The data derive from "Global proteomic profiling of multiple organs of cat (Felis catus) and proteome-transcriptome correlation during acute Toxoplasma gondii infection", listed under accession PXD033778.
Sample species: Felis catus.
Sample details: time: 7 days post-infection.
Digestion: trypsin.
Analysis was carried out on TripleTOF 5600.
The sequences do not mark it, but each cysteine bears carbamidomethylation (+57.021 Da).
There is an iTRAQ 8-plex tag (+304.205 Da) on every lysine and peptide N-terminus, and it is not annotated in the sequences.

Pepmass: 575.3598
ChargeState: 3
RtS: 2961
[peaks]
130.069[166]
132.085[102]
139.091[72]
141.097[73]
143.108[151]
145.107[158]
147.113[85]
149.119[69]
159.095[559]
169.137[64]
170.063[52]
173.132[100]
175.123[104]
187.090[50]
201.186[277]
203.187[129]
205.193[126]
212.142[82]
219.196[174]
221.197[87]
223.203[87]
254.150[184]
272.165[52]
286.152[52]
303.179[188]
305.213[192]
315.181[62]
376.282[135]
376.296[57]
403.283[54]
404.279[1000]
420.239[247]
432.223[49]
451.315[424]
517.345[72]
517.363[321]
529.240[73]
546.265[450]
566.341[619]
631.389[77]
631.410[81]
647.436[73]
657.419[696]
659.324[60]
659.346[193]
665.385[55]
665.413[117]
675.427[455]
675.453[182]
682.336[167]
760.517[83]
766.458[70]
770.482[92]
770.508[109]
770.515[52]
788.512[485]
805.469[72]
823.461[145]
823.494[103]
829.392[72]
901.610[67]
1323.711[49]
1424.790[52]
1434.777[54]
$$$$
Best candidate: VIGTLLGTVDK [0.99]
Mods: only the fixed ones; Intensity explained: 46%; Backbone bonds with an ion: 9 of 10; Protein match: Eukaryotic translation initiation factor 3 subunit F (EIF3F, A0ABI7ZN40); Order not fixed by the main ion series: G3-T4
Fragment annotation: {"tag ion": 305.213, "a1": 376.282, "b1": 404.279, "y1": 451.315, "b2": 517.363, "y2": 566.341, "a4": 647.436, "b4-H2O": 657.419, "y3": 665.413, "b4": 675.427, "a5": 760.517, "y4": 766.458, "b5-H2O": 770.508, "b5": 788.512, "y5-H2O": 805.469, "b6": 901.610}